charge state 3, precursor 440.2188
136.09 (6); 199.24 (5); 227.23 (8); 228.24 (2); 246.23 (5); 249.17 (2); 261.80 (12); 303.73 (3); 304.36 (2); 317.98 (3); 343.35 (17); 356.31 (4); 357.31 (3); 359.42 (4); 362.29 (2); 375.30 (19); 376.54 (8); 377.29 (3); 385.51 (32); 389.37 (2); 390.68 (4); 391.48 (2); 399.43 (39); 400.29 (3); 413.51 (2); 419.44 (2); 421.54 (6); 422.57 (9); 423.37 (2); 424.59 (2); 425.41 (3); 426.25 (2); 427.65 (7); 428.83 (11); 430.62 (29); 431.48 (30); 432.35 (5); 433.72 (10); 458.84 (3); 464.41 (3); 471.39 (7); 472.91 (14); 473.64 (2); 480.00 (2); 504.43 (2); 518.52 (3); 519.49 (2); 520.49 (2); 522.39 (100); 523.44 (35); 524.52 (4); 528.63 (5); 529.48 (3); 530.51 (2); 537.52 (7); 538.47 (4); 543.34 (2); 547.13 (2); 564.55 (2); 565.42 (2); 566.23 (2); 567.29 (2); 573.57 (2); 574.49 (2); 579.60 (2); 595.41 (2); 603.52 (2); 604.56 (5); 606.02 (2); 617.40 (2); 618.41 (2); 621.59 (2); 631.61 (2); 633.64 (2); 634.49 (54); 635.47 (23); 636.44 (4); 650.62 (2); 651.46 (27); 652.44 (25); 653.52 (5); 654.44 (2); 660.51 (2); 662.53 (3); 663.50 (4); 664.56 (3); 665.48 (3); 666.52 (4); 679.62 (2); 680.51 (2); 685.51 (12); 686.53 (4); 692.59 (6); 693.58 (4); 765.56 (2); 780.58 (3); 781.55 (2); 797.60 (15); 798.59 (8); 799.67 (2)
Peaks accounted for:
y2	246.23
y4^2	261.80
y5^2	343.35
y3	375.30
b6^2	399.43
b4	471.39
b7^2 or y7-H2O^2	472.91
y4	522.39
y4 iso1	523.44
b5	634.49
b5 iso1	635.47
y5	685.51
y5 iso1	686.53
b6	797.60
b6 iso1	798.59
Peptide call: KVENYYFEAR - 0.99
PTMs: none
Chemical formula: C61H87N15O18
Calculated monoisotopic mass: 1317.6354 Da
Error: -0.6 ppm
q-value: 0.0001
Observed mass: 1317.635 Da

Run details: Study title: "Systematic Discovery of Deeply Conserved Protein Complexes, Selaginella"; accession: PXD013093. Sample species: Selaginella moellendorffii. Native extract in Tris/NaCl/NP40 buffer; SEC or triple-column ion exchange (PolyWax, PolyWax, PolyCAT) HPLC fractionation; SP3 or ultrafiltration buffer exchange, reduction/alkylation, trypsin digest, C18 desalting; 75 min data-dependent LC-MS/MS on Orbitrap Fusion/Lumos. Proteolytic enzyme: trypsin. Note that the instrument was Orbitrap Fusion Lumos. Fragment tolerance: 0.5 m/z.